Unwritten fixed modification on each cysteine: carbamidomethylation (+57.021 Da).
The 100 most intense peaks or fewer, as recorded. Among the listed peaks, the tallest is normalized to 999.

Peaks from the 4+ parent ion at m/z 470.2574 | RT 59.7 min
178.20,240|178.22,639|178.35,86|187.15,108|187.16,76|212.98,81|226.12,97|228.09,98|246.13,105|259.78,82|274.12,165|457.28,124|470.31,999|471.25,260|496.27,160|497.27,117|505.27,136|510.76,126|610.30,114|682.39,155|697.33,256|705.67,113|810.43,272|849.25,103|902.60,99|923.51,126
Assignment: K[+114.0429]TLPQICLLSNPHSR
Conf.: 0.99
Error: +3.4 ppm; Share of listed intensity explained: 17%; Protein match: Ephexin-1 (NGEF, Q8N5V2); Protein positions: 234-248; Neutral mass: 1877.000 Da; Order not fixed by the main ion series: K1-L3, P4-Q5, I6-C7, L9-N11, P12-R15
What each peak is:
m/z 457.28: b_3
m/z 496.27: y_4
m/z 682.39: b_5
m/z 810.43: y_7
m/z 923.51: y_8

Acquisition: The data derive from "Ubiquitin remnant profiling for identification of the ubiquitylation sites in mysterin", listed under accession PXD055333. The origin of the sample is Homo sapiens. The sample: strain: HEK293T; material: cells; extract: K-ε-GG ubiquitin remnant peptide enrichment. Proteolysis was carried out with trypsin. The peptide ions were fragmented by HCD; the mass spectrometer was Orbitrap Fusion Lumos.